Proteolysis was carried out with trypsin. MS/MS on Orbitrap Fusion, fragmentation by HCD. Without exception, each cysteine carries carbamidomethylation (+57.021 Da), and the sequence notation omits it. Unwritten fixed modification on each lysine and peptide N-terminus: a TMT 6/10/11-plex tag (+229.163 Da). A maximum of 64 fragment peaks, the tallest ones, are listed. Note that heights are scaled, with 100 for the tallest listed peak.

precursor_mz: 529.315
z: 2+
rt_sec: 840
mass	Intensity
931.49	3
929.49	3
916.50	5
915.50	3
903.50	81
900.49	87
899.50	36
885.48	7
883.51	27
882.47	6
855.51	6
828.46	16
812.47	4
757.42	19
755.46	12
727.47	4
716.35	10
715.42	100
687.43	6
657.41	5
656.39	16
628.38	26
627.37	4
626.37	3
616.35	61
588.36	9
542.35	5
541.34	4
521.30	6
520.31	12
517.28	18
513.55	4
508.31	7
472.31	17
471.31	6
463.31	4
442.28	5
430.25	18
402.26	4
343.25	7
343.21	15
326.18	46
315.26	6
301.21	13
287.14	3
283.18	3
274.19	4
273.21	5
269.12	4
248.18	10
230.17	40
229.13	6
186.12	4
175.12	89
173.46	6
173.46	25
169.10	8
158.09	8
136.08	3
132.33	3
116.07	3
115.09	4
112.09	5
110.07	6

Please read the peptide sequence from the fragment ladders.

Precursor (2+) at m/z 529.315: neutral mass 1056.615 Da.

Reading from the C-terminal end, the y series starts at water plus a proton (19.018):
y1 175.12: +156.10 = R
y3 343.21: +168.09 = perhaps A + P (order unknown)
y4 442.28: +99.07 = V
y5 541.34: +99.06 = V
y6 628.38: +87.04 = S
y7 757.42: +129.04 = E
Subtract the last y ion from the whole peptide (MH+): 300.20 = A with the terminal +229.16

b series, N-terminal end first, starting from the mass of a proton (1.007):
b1 301.21: +300.20 = A with the terminal +229.16
b2 430.25: +129.04 = E
b3 517.28: +87.03 = S
b4 616.35: +99.07 = V
b5 715.42: +99.07 = V
b6 812.47: +97.05 = P
b7 883.51: +71.04 = A
Beyond the last b ion, up to the whole peptide (MH+, less water): 156.10 = R

The peptide that matches is AESVVPAR, with a calculated mass of 1056.613 Da.

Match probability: 99%
Ion assignments: 112.09 [imm(R-NH3)]; 158.09 [y1-NH3]; 169.10 [int. PA]; 175.12 [y1]; 229.13 [y2-NH3]; 230.17 [intact tag]; 273.21 [a1]; 301.21 [b1]; 326.18 [y3-NH3]; 343.21 [y3]; 402.26 [a2]; 430.25 [b2]; 442.28 [y4]; 517.28 [b3]; 520.31 [p-H2O^2+]; 541.34 [y5]; 588.36 [a4]; 616.35 [b4]; 628.38 [y6]; 687.43 [a5]; 715.42 [b5]; 757.42 [y7]; 812.47 [b6]; 855.51 [a7]; 883.51 [b7]